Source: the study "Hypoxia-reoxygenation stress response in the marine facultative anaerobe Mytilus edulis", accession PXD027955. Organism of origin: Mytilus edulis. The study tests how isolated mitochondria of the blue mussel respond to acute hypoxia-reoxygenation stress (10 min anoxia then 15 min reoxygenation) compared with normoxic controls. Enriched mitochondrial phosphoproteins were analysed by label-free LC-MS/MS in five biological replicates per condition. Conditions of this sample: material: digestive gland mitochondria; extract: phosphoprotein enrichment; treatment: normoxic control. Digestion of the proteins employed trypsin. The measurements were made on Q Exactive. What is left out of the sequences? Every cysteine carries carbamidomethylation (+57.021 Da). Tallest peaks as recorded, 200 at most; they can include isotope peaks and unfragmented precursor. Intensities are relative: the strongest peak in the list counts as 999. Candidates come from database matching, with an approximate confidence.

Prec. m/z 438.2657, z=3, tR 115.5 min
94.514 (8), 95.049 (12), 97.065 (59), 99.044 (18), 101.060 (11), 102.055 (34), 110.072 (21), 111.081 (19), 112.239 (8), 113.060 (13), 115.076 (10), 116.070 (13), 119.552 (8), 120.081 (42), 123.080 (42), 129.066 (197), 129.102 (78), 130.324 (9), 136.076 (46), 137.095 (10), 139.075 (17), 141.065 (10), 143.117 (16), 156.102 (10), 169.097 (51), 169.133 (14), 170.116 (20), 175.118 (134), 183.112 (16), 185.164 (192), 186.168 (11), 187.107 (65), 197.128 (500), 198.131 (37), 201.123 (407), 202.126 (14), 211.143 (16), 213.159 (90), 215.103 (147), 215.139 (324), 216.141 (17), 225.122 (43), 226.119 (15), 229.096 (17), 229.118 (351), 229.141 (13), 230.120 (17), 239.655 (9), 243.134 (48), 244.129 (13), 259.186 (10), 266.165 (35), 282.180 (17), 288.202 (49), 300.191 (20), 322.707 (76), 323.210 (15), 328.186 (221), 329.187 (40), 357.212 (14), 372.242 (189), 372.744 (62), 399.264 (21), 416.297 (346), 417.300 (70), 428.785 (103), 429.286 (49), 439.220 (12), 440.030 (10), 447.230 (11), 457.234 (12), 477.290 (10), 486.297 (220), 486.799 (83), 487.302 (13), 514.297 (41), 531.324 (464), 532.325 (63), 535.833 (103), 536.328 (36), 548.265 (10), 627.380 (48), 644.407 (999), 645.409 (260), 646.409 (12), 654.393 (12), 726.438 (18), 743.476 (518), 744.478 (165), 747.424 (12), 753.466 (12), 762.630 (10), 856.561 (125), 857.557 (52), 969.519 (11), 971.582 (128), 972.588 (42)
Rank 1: EIVDLVLDKIR [firm, 99%]
Modifications: none | Monoisotopic mass: 1311.7762 Da | Error: -0.7 ppm | Intensity explained: 80% | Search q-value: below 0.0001 | Taxon: Mytilus edulis | Observed mass: 1311.775 Da
Assigned peaks:
* 102.055 = a1
* 175.118 = y1
* 185.164 = int(IV-CO)
* 186.168 = int(IV-CO)+i
* 187.107 = int(VD-CO)
* 201.123 = int(DL-CO)
* 202.126 = int(DL-CO)+i
* 213.159 = int(IV)
* 215.103 = int(VD)
* 215.139 = a2
* 216.141 = a2+i
* 225.122 = b2-H2O
* 229.118 = int(DL)
* 230.120 = int(DL)+i
* 243.134 = b2
* 244.129 = int(DK)
* 266.165 = y4(2+)
* 288.202 = y2
* 322.707 = y5(2+)
* 323.210 = y5(2+)+i
* 328.186 = int(IVD)
* 329.187 = int(IVD)+i
* 357.212 = int(LDK)
* 372.242 = y6(2+)
* 372.744 = y6(2+)+i
* 416.297 = y3
* 417.300 = y3+i
* 428.785 = y7(2+)
* 429.286 = y7(2+)+i
* 457.234 = b4
* 477.290 = y8-H2O(2+)
* 486.297 = y8(2+)
* 486.799 = y8(2+)+i
* 487.302 = y8(2+)+2i
* 514.297 = y4-NH3
* 531.324 = y4
* 532.325 = y4+i
* 535.833 = y9(2+)
* 627.380 = y5-NH3
* 644.407 = y5
* 645.409 = y5+i
* 646.409 = y5+2i
* 743.476 = y6
* 744.478 = y6+i
* 856.561 = y7
* 857.557 = y7+i
* 971.582 = y8
* 972.588 = y8+i